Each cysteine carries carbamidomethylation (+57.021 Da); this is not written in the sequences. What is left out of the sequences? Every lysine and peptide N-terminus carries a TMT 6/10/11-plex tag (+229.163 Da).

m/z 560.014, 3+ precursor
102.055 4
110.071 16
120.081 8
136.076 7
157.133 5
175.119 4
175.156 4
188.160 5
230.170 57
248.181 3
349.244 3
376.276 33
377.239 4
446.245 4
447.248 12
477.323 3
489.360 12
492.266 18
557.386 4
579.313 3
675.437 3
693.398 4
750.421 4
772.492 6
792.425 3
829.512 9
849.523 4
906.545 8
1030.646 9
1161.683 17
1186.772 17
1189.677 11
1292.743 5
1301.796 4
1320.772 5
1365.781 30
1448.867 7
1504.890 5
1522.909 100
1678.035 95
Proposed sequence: FDKGPWLK [0.99]
PTMs: only the fixed ones
Calculated monoisotopic mass: 1677.0222 Da
Explained intensity: 56%
Protein match: NADH dehydrogenase [ubiquinone] 1 alpha subcomplex subunit 10, mitochondrial (NDUFA10, O95299)
Residues: 278-285
Measured neutral mass: 1677.020 Da
Peak annotations: 376.276: y1 +K, 489.360: y2 +L, 675.437: y3 +W, 772.492: y4 +P, 829.512: y5 +G, 1186.772: y6 +K, 1301.796: y7 +D, 377.239: b1 +F, 492.266: b2 +D, 849.523: b3 +K, 906.545: b4 +G, 1189.677: b6 +PW, 349.244: a1, 1161.683: a6, 1678.035: precursor, 120.081: immonium F, 230.170: tag ion

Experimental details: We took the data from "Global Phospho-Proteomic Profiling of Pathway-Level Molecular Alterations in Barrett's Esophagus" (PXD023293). The sample derives from Homo sapiens. The sample: material: esophageal biopsy; multiplexed: Barrett's esophagus, paired adjacent normal and non-Barrett's control biopsies. Cleavage enzyme: trypsin. Mass spectrometer: Q Exactive HF-X. These are deconvoluted peaks, so an ion of higher charge, the precursor included, can appear at its 1+ m/z.